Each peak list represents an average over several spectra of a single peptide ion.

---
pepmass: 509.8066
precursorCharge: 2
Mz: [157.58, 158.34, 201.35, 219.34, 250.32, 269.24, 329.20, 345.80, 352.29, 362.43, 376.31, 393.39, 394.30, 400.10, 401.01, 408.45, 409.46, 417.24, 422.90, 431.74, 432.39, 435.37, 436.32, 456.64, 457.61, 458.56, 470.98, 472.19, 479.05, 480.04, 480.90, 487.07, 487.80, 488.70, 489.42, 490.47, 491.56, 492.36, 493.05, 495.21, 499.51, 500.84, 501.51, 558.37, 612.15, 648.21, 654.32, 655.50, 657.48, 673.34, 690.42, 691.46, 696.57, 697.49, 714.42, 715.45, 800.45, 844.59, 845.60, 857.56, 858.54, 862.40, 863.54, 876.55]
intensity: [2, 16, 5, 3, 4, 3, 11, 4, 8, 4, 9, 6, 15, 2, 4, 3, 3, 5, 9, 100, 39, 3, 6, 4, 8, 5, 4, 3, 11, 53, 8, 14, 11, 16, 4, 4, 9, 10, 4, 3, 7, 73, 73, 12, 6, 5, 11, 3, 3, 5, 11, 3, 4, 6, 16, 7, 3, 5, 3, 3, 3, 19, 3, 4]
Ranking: {"(+304.21)-GTARPGR": 0.75}
Ion assignments: y3 at 329.20; b1 at 362.43; b5²⁺ at 394.30; b6²⁺ at 422.90; a2 at 435.37; precursor-H2O²⁺ at 500.84; y6 at 657.48; b4-NH3 at 673.34; b4 at 690.42; b4 isotope at 691.46; b6 at 844.59; b6 isotope at 845.60

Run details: Sample from Arabidopsis thaliana. Method used for fragmentation: CID. Fragment tolerance: 0.5 m/z.